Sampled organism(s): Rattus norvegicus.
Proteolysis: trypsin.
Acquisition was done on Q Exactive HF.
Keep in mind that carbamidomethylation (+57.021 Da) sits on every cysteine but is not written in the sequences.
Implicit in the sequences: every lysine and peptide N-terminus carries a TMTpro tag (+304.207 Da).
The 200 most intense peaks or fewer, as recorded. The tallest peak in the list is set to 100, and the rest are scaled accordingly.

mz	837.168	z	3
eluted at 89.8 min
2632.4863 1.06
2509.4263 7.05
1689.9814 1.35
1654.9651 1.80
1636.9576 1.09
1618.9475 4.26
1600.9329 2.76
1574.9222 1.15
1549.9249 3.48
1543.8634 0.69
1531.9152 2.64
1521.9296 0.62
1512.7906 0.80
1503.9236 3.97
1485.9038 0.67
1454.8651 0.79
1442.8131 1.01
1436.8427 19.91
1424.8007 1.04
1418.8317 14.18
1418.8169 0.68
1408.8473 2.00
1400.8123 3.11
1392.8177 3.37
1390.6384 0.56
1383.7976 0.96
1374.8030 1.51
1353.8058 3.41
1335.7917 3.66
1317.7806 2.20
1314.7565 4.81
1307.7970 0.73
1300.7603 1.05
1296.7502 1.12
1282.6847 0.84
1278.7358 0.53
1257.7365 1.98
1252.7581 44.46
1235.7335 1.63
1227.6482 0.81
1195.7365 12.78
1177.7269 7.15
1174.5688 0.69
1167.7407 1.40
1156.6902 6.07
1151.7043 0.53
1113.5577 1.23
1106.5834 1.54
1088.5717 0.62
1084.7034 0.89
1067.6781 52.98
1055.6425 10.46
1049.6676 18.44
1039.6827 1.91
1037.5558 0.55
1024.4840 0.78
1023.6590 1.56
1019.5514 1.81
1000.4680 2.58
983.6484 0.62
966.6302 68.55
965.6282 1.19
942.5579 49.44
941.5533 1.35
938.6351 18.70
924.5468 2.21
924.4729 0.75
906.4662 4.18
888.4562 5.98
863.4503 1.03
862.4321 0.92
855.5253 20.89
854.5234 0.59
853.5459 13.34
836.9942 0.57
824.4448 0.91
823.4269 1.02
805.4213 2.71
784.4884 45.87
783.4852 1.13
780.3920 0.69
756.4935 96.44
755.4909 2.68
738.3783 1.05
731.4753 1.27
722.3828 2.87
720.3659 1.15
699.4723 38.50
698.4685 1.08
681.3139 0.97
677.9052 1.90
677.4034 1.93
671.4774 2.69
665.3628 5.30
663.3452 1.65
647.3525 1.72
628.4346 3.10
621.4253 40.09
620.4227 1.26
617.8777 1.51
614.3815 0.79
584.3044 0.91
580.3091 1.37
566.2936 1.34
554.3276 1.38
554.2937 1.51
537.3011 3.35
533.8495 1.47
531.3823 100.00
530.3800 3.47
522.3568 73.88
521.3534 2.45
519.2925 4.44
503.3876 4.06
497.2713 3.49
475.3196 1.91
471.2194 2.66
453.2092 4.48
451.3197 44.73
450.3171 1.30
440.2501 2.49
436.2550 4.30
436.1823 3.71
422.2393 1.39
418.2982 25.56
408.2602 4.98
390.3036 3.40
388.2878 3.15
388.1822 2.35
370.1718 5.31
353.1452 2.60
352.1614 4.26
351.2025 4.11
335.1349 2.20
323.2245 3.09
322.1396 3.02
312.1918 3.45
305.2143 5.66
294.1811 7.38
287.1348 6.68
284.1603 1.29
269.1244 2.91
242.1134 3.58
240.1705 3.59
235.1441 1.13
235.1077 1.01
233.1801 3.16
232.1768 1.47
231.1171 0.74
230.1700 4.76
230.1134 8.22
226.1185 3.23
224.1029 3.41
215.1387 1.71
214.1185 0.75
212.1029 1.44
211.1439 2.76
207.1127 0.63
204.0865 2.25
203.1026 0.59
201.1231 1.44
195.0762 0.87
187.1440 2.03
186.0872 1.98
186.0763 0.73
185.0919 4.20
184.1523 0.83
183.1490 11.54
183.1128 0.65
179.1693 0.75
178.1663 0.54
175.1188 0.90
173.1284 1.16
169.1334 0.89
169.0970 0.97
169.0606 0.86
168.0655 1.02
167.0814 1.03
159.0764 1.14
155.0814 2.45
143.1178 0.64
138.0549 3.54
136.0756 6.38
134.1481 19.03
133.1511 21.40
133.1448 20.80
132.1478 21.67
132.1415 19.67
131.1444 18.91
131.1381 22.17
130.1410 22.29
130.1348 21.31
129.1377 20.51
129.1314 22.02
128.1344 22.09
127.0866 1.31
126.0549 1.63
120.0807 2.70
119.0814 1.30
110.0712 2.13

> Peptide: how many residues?
The peptide has 19 residues.

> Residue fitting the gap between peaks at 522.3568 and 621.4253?
Between the peaks lies a gap of 99.0685, matching valine (V), for which the residue mass is 99.0684.

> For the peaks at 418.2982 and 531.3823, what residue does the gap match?
Gap: 113.0841 | Match: leucine or isoleucine (L/I) | Residue mass: 113.0841

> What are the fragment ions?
{"451.32": "y1 +K", "522.36": "y2 +A", "621.43": "y3 +V", "784.49": "y4 +Y", "855.53": "y5 +A", "942.56": "y6 +S", "1055.64": "y7 +I", "1156.69": "y8 +T", "1257.74": "y9 +T", "1314.76": "y10 +G", "1442.81": "y11 +Q", "1543.86": "y12 +T", "418.30": "b1 +L", "531.38": "b2 +I", "628.43": "b3 +P", "699.47": "b4 +A", "756.49": "b5 +G", "853.55": "b6 +P", "966.63": "b7 +I", "1067.68": "b8 +T", "1195.74": "b9 +Q", "1252.76": "b10 +G", "1353.81": "b11 +T", "1454.87": "b12 +T", "1654.97": "b14 +IS", "924.55": "y6-H2O", "1296.75": "y10-H2O", "1424.80": "y11-H2O", "1049.67": "b8-H2O", "1177.73": "b9-H2O", "1235.73": "b10-NH3", "1335.79": "b11-H2O", "1436.84": "b12-H2O", "1549.92": "b13-H2O", "1636.96": "b14-H2O", "390.30": "a1", "503.39": "a2", "671.48": "a4", "938.64": "a7", "1039.68": "a8", "1167.74": "a9", "127.09": "GP-CO internal", "155.08": "GP internal", "159.08": "GT internal", "169.10": "PA internal", "173.13": "IS-CO internal", "183.11": "IS-H2O internal", "183.15": "IP-CO internal", "185.09": "TT-H2O internal", "186.09": "QG internal", "187.14": "IT-CO internal", "201.12": "IS internal", "203.10": "TT internal", "207.11": "AY-CO internal", "211.14": "IP internal", "212.10": "TQ-H2O internal", "215.14": "IT internal", "226.12": "PAG internal", "230.11": "TQ internal", "235.11": "AY internal", "269.12": "TQG-H2O internal", "287.13": "TQG internal", "294.18": "PIT-H2O internal", "312.19": "PIT internal", "322.14": "SAY internal", "388.18": "TQGT internal", "436.26": "PAGPI internal", "440.25": "PITQ internal", "497.27": "PITQG internal", "537.30": "PAGPIT internal", "136.08": "imm. Y", "305.21": "cleaved tag", "128.13": "tag reporter", "129.13": "tag reporter", "129.14": "tag reporter", "130.13": "tag reporter", "130.14": "tag reporter", "131.14": "tag reporter", "131.14": "tag reporter", "132.14": "tag reporter", "132.15": "tag reporter", "133.14": "tag reporter", "133.15": "tag reporter", "134.15": "tag reporter", "184.15": "IP-CO internal 13C", "231.12": "TQ internal 13C"}

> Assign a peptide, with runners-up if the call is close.
LIPAGPITQGTTISAYVAK (0.99)

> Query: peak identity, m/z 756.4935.
m/z 756.4935 is assigned as b5, that is, the first 5 residues (LIPAG), charge 1+.

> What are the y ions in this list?
y1, y2, y3, y4, y5, y6, y7, y8, y9, y10, y11 and y12.